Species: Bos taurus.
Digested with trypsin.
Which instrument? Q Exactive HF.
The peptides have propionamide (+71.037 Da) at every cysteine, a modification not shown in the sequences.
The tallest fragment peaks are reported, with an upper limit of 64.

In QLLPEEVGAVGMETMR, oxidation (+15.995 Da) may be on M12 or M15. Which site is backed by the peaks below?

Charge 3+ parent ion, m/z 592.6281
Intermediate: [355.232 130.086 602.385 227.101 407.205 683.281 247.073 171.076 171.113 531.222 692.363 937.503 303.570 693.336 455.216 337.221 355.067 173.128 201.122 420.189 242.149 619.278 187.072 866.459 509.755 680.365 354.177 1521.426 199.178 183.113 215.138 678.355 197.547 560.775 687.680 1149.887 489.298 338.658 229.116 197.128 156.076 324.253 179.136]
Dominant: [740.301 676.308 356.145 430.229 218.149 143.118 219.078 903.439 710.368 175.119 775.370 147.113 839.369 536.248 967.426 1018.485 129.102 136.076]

M12 bears the modification, and the peptide is QLLPEEVGAVGM[Oxidation]ETMR. Ion(s) y3 at 407.205 and y4 at 536.248: match for M12, no match for M15.

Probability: 0.99
Ions assigned: 740.301 y6, 676.308 y6-CH4SO, 356.145 int PEE, 710.368 b6, 175.119 y1, 775.370 y7-CH4SO, 839.369 y7, 536.248 y4, 967.426 y9, 355.232 b3, 407.205 y3, 683.281 y5, 692.363 b6-H2O, 937.503 b9, 693.336 b6-NH3, 337.221 b3-H2O, 420.189 y7++, 242.149 b2, 866.459 b8